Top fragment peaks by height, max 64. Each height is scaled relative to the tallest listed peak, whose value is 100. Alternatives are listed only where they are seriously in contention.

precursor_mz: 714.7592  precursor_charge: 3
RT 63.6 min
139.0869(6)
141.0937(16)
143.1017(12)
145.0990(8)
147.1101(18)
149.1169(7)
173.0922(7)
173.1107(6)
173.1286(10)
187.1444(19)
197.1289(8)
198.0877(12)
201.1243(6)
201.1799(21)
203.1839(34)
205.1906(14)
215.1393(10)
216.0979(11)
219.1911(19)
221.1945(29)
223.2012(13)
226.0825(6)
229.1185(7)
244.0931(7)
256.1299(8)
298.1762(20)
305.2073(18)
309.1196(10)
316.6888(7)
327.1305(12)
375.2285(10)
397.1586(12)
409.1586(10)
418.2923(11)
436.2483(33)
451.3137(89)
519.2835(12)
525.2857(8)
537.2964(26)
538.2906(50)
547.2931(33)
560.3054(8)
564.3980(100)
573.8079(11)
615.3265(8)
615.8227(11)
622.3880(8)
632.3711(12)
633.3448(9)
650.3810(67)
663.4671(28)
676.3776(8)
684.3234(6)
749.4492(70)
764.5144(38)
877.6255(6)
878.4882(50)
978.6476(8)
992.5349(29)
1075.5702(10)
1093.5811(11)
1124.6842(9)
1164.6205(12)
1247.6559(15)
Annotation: 451.3137 y1 +K(itraq8), 564.3980 y2 +L, 663.4671 y3 +V, 764.5144 y4 +T, 978.6476 y6 +TL, 436.2483 b1 +(itraq8)-M, 537.2964 b2 +T, 650.3810 b3 +L, 749.4492 b4 +V, 878.4882 b5 +E, 992.5349 b6 +N, 1093.5811 b7 +T, 1164.6205 b8 +A, 519.2835 b2-H2O, 632.3711 b3-H2O, 1075.5702 b7-H2O, 1247.6559 b9-H2O, 622.3880 a3, 173.0922 int(TA), 173.1286 int(TV-CO), 187.1444 int(TL-CO), 197.1289 int(TL-H2O), 198.0877 int(NT-H2O), 201.1243 int(TV), 215.1393 int(TL), 216.0979 int(NT), 226.0825 int(EN-H2O), 229.1185 int(VE), 244.0931 int(EN)
Best hit: (itraq8)-MTLVENTATLTVLK(itraq8) (confidence 0.99)
Modified residues: an iTRAQ 8-plex tag on the N-terminus and an iTRAQ 8-plex tag on K14; Monoisotopic mass: 2141.2591 Da; Error: -1.6 ppm; Observed mass: 2141.256 Da; Order not fixed by the main ion series: T9-L10

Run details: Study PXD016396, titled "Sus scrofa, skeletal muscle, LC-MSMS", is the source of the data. The sample is from Sus scrofa domesticus. Experimental condition: run type: fraction series; strain: Duroc x Landrace x Large White crossbred; material: longissimus dorsi skeletal muscle; multiplexed diets: control (1.31% lysine), lysine deficiency (0.83% lysine), lysine rescue, pooled reference; fraction: 8. Cleavage enzyme: trypsin. Fragmentation: HCD; instrument: Orbitrap Fusion.